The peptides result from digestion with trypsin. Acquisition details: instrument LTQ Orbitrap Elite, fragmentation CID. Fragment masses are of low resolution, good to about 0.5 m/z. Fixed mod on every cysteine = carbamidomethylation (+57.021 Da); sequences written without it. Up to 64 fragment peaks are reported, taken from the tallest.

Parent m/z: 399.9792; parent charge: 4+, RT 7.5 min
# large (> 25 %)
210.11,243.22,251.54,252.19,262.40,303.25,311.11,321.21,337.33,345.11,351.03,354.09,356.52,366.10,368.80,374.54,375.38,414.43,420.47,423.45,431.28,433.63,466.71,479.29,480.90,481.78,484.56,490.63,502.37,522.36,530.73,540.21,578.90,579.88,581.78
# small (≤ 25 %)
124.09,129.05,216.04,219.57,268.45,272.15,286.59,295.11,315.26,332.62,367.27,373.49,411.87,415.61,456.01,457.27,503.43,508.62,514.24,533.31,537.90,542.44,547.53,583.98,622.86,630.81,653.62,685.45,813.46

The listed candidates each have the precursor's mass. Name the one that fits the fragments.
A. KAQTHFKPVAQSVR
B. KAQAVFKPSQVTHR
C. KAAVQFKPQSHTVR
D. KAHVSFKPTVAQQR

Candidate D: KAHVSFKPTVAQQR.

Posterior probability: 0.99
Fragment matches: y2 = 303.25, y3 = 431.28, y4 = 502.37, y9²⁺ = 537.90, y10²⁺ = 581.78, y11²⁺ = 630.81, b3 = 337.33, b5²⁺ = 262.40, b11²⁺ = 583.98, y6-NH3 = 685.45